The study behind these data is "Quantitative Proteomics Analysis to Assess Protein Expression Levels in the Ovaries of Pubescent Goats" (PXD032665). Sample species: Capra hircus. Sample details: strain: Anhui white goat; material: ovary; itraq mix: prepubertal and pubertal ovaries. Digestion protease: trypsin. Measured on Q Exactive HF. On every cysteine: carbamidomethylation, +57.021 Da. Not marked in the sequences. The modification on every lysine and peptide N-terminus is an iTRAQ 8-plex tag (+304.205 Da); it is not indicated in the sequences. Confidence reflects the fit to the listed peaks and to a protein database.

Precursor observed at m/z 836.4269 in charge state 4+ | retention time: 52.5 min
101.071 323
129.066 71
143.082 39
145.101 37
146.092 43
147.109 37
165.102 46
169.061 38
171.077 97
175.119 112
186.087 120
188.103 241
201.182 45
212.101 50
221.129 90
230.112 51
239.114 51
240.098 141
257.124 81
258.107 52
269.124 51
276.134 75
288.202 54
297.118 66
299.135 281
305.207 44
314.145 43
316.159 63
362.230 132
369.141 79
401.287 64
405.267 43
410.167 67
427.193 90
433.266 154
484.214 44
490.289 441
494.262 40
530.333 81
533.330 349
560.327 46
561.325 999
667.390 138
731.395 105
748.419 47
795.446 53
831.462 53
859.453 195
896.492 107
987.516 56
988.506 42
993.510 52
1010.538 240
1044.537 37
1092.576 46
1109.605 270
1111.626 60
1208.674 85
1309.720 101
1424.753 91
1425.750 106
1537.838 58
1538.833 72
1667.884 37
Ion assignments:
ion	m/z
y1 +R	175.119
y2 +L	288.202
y3 +I	401.287
y4 +E	530.333
y5 +H	667.390
y6 +Q	795.446
y7 +T	896.492
y8 +N	1010.538
y9 +V	1109.605
y10 +V	1208.674
y11 +T	1309.720
y12 +D	1424.753
y13 +L	1537.838
b1 +G	362.230
b2 +A	433.266
b3 +G	490.289
b4 +A	561.325
b6 +P[+15.9949]G	731.395
b7 +Q	859.453
b8 +Q	987.516
b9 +G	1044.537
y8-NH3	993.510
y9-NH3	1092.576
a7	831.462
internal AG	129.066
internal P[+15.9949]G-CO	143.082
internal P[+15.9949]G	171.077
internal GQ	186.087
internal QT-H2O	212.101
internal QT	230.112
internal QE-H2O	240.098
internal QQ	257.124
internal QE	258.107
internal FQ	276.134
internal P[+15.9949]GQ	299.135
internal GQQ	314.145
internal P[+15.9949]GQQ	427.193
internal P[+15.9949]GQQG	484.214
immonium Q	101.071
y12 M+1	1425.750
y13 M+1	1538.833
Shortlist:
1. GAGAP[+15.9949]GQQGQTFQQELDTVVNTQHEILR - 75%
2. none of these - 25%
Precursor neutral mass: 3341.678 Da